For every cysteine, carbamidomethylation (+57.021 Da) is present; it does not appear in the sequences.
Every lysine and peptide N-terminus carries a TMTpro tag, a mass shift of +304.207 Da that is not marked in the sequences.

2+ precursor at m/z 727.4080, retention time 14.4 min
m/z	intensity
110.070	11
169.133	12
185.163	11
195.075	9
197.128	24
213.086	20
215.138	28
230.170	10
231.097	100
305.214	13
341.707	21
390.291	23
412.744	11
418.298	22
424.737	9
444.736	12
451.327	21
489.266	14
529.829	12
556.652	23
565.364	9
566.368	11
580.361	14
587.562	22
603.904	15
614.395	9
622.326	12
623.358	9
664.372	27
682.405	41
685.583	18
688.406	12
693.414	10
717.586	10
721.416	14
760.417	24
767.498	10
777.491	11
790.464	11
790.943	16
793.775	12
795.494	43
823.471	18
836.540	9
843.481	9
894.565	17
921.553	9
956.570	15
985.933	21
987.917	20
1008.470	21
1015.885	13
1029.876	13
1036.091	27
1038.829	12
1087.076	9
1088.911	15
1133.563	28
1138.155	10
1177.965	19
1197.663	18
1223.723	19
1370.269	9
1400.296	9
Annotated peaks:
y2 +PD: 231.097
b1 +L: 418.298
b3 +YT: 682.405
b4 +L: 795.494
b5 +V: 894.565
b8 +LTD: 1223.723
y2-18: 213.086
b4-18: 777.491
a4: 767.498
tag ion: 305.214
Possible identities:
#1 LYTLVLTDPD 99%
Molecular formula: C61[13C]7H109N11[15N]2O21
Error: -1.5 ppm
Organism: Homo sapiens
Neutral mass: 1452.801 Da
Residues the ladder does not order: Y2-T3, L6-D8, P9-D10

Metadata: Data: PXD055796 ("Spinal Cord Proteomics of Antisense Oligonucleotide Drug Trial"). The sample was obtained from Homo sapiens. Enzyme used for proteolysis: trypsin. Instrument used: Orbitrap Astral. Fragmentation used: HCD.